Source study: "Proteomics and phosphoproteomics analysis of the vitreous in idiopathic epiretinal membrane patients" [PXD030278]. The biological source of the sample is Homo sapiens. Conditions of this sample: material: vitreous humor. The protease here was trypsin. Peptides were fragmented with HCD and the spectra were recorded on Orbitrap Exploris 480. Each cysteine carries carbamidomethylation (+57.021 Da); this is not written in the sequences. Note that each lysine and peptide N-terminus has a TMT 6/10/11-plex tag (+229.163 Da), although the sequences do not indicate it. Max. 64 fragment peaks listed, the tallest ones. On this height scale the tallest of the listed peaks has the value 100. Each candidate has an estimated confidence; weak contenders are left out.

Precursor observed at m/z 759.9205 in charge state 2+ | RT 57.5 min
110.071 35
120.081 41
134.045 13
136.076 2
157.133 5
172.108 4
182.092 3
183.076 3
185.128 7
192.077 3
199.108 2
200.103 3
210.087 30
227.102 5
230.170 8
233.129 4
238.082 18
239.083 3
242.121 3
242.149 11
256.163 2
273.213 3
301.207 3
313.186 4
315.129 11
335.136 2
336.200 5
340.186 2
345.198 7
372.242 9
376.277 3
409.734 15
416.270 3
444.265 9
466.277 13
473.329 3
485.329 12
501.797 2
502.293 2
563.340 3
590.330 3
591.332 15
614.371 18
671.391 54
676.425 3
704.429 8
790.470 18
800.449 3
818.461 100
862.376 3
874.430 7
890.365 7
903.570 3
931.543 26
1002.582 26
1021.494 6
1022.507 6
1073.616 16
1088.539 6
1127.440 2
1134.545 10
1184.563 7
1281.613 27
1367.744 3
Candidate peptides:
#1 AALEGFLAALQAD: 99%
Formula: C66[13C]4H112N15[15N]O21; Precursor mass error: -1.8 ppm; Share of listed intensity explained: 57%; Cleavages seen: 10 of 12; Protein: Amyloid beta precursor like protein 1 (APLP1, P51693); Protein's organism: Homo sapiens; Specificity: one end was not made by the enzyme
Fragment annotation:
134.045,y1
301.207,b1
372.242,b2
485.329,b3
614.371,b4
671.391,b5
818.461,b6
931.543,b7
1002.582,b8
1073.616,b9
315.129,y3-H2O
800.449,b6-H2O
273.213,a1
790.470,a6
157.133,int AL-CO
172.108,int QA-CO
185.128,int AL
200.103,int QA
242.149,int LQ
256.163,int LAA
313.186,int ALQ
120.081,F immonium
230.170,intact tag